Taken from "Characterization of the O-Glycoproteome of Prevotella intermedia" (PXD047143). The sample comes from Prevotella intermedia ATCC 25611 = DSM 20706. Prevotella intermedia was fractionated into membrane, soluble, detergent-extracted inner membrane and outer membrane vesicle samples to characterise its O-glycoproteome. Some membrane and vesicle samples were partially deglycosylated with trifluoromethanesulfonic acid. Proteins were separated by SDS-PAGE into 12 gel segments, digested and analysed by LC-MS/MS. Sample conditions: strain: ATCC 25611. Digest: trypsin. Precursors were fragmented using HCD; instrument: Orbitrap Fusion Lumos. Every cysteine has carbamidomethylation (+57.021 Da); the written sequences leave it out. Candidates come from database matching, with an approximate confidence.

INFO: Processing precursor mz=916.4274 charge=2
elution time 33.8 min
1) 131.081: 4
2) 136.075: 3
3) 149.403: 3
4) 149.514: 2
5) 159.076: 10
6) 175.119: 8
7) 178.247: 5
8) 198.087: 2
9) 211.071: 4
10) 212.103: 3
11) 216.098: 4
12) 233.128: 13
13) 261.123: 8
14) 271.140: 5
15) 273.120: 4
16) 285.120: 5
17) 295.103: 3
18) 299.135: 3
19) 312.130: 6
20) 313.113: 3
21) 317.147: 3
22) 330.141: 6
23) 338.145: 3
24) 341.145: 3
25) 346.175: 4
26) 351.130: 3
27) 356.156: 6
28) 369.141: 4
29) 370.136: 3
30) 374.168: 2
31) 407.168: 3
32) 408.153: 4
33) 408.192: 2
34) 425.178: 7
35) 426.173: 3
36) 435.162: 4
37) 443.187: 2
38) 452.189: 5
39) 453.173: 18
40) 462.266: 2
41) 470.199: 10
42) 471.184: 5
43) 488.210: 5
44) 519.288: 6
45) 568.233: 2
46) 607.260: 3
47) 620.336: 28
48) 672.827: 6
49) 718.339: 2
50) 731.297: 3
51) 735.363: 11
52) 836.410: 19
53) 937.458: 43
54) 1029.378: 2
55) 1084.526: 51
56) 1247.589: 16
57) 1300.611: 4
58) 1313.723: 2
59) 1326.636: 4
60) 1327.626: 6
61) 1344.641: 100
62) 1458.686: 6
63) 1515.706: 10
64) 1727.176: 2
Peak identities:
131.08  a2
136.08  immonium Y
159.08  b2
175.12  y1
198.09  b3-H2O
212.10  NP internal
216.10  b3
233.13  PY-CO internal
261.12  PY internal
273.12  TGN internal
299.14  b4-H2O
317.15  b4
330.14  GTGN internal
346.18  a5
356.16  b5-H2O
374.17  b5
408.19  PYF internal
462.27  y4
470.20  b6-H2O
471.18  b6-NH3
488.21  b6
519.29  y5
568.23  b7-NH3
620.34  y6
672.83  y12(2+)
718.34  y7-NH3
731.30  b8-NH3
735.36  y7
836.41  y8
937.46  y9
1084.53  y10
1247.59  y11
1326.64  y12-H2O
1327.63  y12-NH3
1344.64  y12
1458.69  y13
1515.71  y14
First choice: SAGTGNPYFTTDTGSSLR (99%)
Modified residues: none
Calculated monoisotopic mass: 1830.8384 Da
Precursor error: +1.0 ppm
Share of listed intensity explained: 79%
Cleavages seen: 14 of 17
Protein: Uridylate kinase (pyrH, A0A2D3LJI7)
Location: 130-147
Protein's organism: Prevotella intermedia
Observed mass: 1830.840 Da